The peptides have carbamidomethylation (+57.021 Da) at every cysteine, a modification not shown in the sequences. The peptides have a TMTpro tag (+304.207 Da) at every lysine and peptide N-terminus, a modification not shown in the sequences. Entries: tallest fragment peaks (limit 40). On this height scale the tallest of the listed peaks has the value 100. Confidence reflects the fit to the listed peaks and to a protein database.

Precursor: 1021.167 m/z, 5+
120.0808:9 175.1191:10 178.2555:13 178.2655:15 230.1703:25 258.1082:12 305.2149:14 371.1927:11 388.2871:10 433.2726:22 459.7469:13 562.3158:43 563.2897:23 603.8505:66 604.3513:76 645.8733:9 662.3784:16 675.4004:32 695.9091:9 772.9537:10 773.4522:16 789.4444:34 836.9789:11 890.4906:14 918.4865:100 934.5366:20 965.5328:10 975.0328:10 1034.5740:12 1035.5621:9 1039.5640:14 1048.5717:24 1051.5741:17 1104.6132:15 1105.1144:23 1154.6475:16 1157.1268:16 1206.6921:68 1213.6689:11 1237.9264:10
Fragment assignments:
  918.4865 b5
  604.3513 y11 3+
  1206.6921 y8
  603.8505 y8 2+
  562.3158 b2
  789.4444 b4
  675.4004 b3
  1105.1144 b14 2+ 13C
  563.2897 y5
  433.2726 b1
  934.5366 y12 2+
  773.4522 b8 2+ 13C
  662.3784 DGKG internal
  1104.6132 b14 2+
  890.4906 a5
  1039.5640 b13-NH3 2+
  305.2149 cleaved tag
  258.1082 QE internal
  836.9789 b9 2+
  371.1927 LQE internal
  175.1191 y1
  965.5328 y21 3+
  772.9537 b8 2+
  120.0808 immonium F
  1035.5621 y14 2+
Match: QELNEPPKQSTSFLVLQEILESDGKGDPNKPSGFR - strong
Modified residues: only the fixed ones
Formula: C202[13C]28H370N50[15N]8O70
Calculated mass: 5100.7878 Da
Intensity explained: 76%
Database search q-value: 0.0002
Protein's organism: Mus musculus

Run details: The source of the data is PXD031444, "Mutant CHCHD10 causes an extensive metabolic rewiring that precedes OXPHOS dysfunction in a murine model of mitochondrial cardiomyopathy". Sample from Mus musculus. Digestion was done with trypsin. Instrument: Orbitrap Fusion Lumos, HCD.